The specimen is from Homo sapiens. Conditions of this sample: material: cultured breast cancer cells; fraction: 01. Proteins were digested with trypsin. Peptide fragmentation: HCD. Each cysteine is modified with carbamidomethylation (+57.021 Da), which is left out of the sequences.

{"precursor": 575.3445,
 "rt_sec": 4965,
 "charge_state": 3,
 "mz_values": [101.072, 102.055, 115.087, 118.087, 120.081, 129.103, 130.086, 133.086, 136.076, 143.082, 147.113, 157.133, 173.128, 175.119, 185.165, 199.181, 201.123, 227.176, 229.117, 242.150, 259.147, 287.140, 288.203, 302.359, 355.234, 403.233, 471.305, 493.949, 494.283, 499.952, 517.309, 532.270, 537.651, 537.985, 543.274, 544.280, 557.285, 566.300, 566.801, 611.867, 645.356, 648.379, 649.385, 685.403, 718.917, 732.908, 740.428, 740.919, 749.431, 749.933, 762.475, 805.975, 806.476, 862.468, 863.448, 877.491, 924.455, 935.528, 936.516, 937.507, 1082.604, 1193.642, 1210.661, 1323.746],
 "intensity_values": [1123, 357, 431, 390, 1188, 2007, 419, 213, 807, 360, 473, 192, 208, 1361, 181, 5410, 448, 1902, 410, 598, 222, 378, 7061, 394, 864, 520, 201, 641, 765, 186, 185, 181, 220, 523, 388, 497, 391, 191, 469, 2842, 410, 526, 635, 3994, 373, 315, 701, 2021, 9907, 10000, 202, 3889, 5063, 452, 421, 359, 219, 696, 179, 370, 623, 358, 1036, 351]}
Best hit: ILQFPRPVKLEDLR (confidence 99%)
Modifications: none | Chemical formula: C80H134N22O20 | Precursor error: -1.6 ppm | Share of listed intensity explained: 77% | Backbone bonds with an ion: 9 of 13 | Protein's organism: Homo sapiens | Neutral mass: 1723.012 Da
Matched peaks: 101.072 = immonium Q, 102.055 = immonium E, 120.081 = immonium F, 175.119 = y1, 199.181 = a2, 201.123 = int. DL-CO, 227.176 = b2, 229.117 = int. DL, 242.150 = int. LQ, 288.203 = y2, 355.234 = b3, 403.233 = y3, 532.270 = y4, 537.651 = y13^3, 611.867 = y10^2, 645.356 = y5, 685.403 = y11^2, 718.917 = b12^2, 740.428 = y12-H2O^2, 740.919 = y12-NH3^2, 749.431 = y12^2, 749.933 = y12^2 iso1, 805.975 = y13^2, 806.476 = y13^2 iso1